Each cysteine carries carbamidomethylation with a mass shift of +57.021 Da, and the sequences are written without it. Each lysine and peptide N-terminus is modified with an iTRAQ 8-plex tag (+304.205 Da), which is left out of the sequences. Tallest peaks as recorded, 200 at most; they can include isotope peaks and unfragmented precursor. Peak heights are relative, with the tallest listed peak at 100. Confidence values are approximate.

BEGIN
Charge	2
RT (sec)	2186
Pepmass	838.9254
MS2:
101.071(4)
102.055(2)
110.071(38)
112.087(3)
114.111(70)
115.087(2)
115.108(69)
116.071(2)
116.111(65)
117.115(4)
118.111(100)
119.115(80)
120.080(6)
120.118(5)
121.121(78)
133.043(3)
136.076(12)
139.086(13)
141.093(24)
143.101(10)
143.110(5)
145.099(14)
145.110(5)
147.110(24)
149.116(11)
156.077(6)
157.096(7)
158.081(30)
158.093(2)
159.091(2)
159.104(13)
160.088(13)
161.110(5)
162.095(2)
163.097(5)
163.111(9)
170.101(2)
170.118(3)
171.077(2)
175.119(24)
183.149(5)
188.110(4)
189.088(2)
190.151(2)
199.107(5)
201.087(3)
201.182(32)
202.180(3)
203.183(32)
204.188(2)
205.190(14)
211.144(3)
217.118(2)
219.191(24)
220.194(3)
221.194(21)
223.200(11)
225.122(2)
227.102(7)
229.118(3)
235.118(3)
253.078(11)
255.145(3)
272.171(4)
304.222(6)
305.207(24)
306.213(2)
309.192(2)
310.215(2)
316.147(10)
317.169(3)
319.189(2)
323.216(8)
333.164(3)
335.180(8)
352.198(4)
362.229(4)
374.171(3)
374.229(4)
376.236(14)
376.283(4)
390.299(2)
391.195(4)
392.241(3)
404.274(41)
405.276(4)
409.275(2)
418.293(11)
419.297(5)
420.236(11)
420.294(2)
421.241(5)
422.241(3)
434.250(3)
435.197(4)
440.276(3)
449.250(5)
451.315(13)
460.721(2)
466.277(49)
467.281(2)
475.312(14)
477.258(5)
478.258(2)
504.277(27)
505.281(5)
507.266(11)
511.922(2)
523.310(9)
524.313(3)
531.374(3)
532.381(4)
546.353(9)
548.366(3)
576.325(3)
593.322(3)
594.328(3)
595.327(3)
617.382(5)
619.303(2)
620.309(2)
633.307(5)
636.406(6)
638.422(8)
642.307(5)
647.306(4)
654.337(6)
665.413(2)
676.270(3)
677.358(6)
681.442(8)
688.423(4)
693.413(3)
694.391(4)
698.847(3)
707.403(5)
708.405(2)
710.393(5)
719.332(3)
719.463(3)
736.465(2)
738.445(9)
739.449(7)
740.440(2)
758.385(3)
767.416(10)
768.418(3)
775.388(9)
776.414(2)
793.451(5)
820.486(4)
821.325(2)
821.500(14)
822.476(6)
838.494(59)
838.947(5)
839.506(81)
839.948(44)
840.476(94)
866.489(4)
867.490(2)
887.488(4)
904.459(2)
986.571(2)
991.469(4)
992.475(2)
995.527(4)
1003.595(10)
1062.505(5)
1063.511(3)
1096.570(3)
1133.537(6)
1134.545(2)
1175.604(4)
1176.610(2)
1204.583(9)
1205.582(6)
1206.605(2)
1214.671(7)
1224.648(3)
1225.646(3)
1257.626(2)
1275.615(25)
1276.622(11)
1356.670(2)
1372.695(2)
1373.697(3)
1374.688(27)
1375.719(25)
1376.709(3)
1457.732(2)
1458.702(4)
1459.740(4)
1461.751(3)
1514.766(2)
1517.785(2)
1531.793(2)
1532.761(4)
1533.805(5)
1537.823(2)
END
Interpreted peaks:
316.147,y3
392.241,b1
507.266,b2
654.337,b3
767.416,b4
866.489,b5
995.527,b6
1096.570,b7
201.087,y2-H2O
435.197,y4-H2O
838.494,a5
101.071,Imm-Q
102.055,Imm-E
110.071,Imm-H
114.111,reporter
115.108,reporter
116.111,reporter
117.115,reporter
118.111,reporter
119.115,reporter
120.118,reporter
121.121,reporter
768.418,b4 isotope
867.490,b5 isotope
Assignment: SDFIVETQHPEA
Confidence in the match: long shot
Lower-ranked matches: none

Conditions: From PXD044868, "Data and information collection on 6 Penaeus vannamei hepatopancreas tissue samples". In terms of species, the sample is from Penaeus vannamei. Sample conditions: material: hepatopancreas; treatment: white spot syndrome virus infection; time: 12 h post infection. Proteins were subjected to digestion with trypsin. Acquired on Q Exactive HF.